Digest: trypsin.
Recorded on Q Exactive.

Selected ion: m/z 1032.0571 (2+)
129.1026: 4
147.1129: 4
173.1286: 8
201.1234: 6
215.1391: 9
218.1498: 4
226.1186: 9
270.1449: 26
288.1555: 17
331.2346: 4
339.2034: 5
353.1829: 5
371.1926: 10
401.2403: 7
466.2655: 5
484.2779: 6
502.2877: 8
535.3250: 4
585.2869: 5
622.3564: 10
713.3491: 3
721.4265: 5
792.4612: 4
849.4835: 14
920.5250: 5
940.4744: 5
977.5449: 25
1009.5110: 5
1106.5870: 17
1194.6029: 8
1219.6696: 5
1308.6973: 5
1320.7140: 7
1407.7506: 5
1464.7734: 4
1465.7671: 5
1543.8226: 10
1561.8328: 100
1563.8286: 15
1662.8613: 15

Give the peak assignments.
147.1129 (y1), 218.1498 (y2), 331.2346 (y3), 535.3250 (y5), 622.3564 (y6), 721.4265 (y7), 792.4612 (y8), 849.4835 (y9), 920.5250 (y10), 977.5449 (y11), 1106.5870 (y12), 1219.6696 (y13), 1320.7140 (y14), 1407.7506 (y15), 1464.7734 (y16), 1561.8328 (y17), 1662.8613 (y18), 288.1555 (b3), 401.2403 (b4), 502.2877 (b5), 129.1026 (y1-H2O), 201.1234 (y2-NH3), 1543.8226 (y17-H2O), 270.1449 (b3-H2O), 484.2779 (b5-H2O), 215.1391 (int LT), 371.1926 (int LEGA), 585.2869 (int PGSTLE), 1465.7671 (y16 isotope)

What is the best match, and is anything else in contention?
SSLLTPGSTLEGAGAVSGFLAK (very high, 99%)

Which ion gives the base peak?
m/z 1561.8328 is labelled y17, which refers to the last 17 residues (PGSTLEGAGAVSGFLAK), charge 1+.